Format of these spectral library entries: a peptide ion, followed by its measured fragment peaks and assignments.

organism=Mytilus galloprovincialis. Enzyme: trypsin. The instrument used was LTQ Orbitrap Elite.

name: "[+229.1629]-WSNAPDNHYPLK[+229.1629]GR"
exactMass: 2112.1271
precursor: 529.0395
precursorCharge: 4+
mass_to_charge: [110.07,120.08,136.08,175.12,213.09,223.11,230.17,235.08,248.18,252.11,253.25,255.26,259.26,259.27,273.13,317.17,416.25,475.29,485.27,503.28,589.33,617.32,660.37,685.45,688.36,782.50,799.54,900.44,1053.35,1220.97,1254.66,1267.85,1301.79,1491.26,1531.89,1580.26,1597.14,1620.52,1645.05,1984.38]
rel: [824,98,240,148,106,116,694,110,114,123,972,999,286,669,107,141,190,143,130,480,170,830,153,136,238,258,424,171,106,117,114,101,101,117,117,128,115,121,129,112]
ann: ["imm(H)",null,"imm(Y)","y1","int PD",null,"cleaved tag",null,null,"int NH",null,null,null,null,null,null,"b1","a2","b2-H2O","b2","a3","b3","a4","y4-NH3","b4","y5-NH3","y5","b6",null,null,null,null,null,null,null,null,null,null,null,null]
ID confidence: 99%

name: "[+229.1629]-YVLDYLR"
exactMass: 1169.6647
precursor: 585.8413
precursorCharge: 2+
mass_to_charge: [116.07,136.08,156.11,158.09,175.12,188.16,230.17,237.11,239.11,249.16,251.25,253.25,255.25,255.26,257.26,259.26,259.27,271.18,328.19,365.24,376.28,392.18,393.23,434.24,451.27,464.31,471.20,489.36,492.30,605.39,719.41,720.41,778.44,855.48,883.48,941.51,1012.55,1013.54,1015.56,1016.55]
rel: [63,648,60,115,612,63,474,54,97,137,789,670,351,693,400,320,835,186,111,108,169,58,290,59,528,62,66,64,292,90,55,999,139,127,56,77,79,380,73,296]
ann: [null,"imm(Y)",null,"y1-NH3","y1",null,"cleaved tag",null,null,null,null,null,null,null,null,null,null,"y2-NH3","int VLD","a1",null,"int LDY","b1","y3-NH3","y3","a2",null,null,"b2","b3",null,"b4","y6","a5","b5",null,null,null,null,null]
ID confidence: 99%

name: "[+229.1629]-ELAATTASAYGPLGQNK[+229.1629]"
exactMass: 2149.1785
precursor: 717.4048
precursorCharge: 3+
mass_to_charge: [110.07,120.08,136.08,155.08,175.12,183.15,211.14,230.17,251.25,255.25,255.26,257.26,259.26,259.27,272.17,359.21,362.21,376.28,446.24,472.30,490.32,543.33,559.33,614.37,675.40,697.41,715.42,769.47,788.48,798.45,816.47,885.53,887.50,954.53,974.53,1027.56,1045.59,1277.66,1451.14,1970.39]
rel: [473,108,468,154,247,232,115,711,705,134,854,298,167,999,525,130,109,225,138,122,292,414,330,330,453,131,242,119,116,185,275,121,163,113,117,113,122,128,129,113]
ann: [null,null,"imm(Y)",null,null,null,null,"cleaved tag",null,null,null,null,null,null,null,"b1",null,"y1",null,"b2","y2","b3",null,"b4","y4","b5-H2O","b5",null,"y5","b6-H2O","b6","y6","b7",null,"b8","b9-H2O",null,null,null,null]
ID confidence: 99%

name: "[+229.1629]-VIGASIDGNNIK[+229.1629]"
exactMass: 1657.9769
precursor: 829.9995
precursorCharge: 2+
mass_to_charge: [110.07,173.09,229.17,230.17,251.25,253.25,255.25,255.26,257.26,259.26,301.24,327.59,329.24,376.28,442.32,481.04,489.36,499.34,570.38,594.03,657.41,736.19,774.47,885.53,889.49,923.47,963.10,1066.40,1161.48,1171.64,1173.73,1187.95,1225.05,1316.13,1330.76,1426.48,1443.20,1502.83,1543.87,1569.22]
rel: [37,43,36,755,761,543,226,999,254,138,274,36,353,140,120,38,47,136,98,46,95,37,212,131,48,38,38,37,40,38,50,62,45,41,51,42,45,45,49,44]
ann: [null,null,null,"cleaved tag",null,null,null,null,null,null,"a1",null,"b1","y1","b2",null,"y2","b3","b4",null,"b5",null,"y5","b7","y6",null,null,null,null,null,null,null,null,null,"y11",null,null,null,null,null]
ID confidence: 99%

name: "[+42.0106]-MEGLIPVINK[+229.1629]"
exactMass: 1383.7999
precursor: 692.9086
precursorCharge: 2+
mass_to_charge: [101.76,109.44,110.06,137.28,138.87,145.56,182.93,195.57,230.17,261.27,267.30,303.10,330.13,360.12,372.55,386.87,448.83,463.08,490.32,500.39,579.84,601.78,603.40,673.45,716.63,777.86,799.53,806.93,822.83,871.97,929.39,998.62,1102.28,1117.06,1156.04,1181.69,1198.18,1224.11,1230.11,1290.48]
rel: [332,314,331,314,334,323,333,328,747,515,341,762,316,885,317,316,376,426,347,331,313,423,347,363,369,418,999,512,405,441,424,451,407,447,450,450,465,563,483,580]
ann: [null,null,null,null,null,null,null,null,"cleaved tag",null,null,"b2",null,"b3",null,null,null,null,"y2",null,null,null,"y3",null,null,null,"y5",null,null,null,null,null,null,null,null,null,null,null,null,null]
ID confidence: 99%

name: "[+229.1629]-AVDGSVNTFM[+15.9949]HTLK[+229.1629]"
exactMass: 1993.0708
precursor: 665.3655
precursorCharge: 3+
mass_to_charge: [110.07,120.08,136.08,188.16,198.09,200.14,216.10,230.17,239.11,253.25,255.25,255.26,257.26,259.26,261.27,269.11,273.21,301.21,372.28,376.28,400.28,489.36,515.30,572.32,572.40,590.41,631.36,641.35,659.36,709.45,727.47,730.43,758.42,858.51,872.47,929.49,955.50,973.52,1108.58,1947.67]
rel: [725,78,457,69,75,86,80,566,97,999,737,452,354,178,653,78,71,150,65,465,162,446,253,147,69,637,191,246,916,74,306,96,526,107,450,87,156,297,112,78]
ann: ["imm(H)","imm(F)",null,null,"int NT-H2O",null,"int NT","cleaved tag","int HT",null,null,null,null,null,null,null,"a1","b1","a2","y1","b2","y2","b3","b4","y3-H2O","y3","a5","b5-H2O","b5","y4-H2O","y4","a6","b6",null,"b7",null,"b8-H2O","b8",null,null]
ID confidence: 99%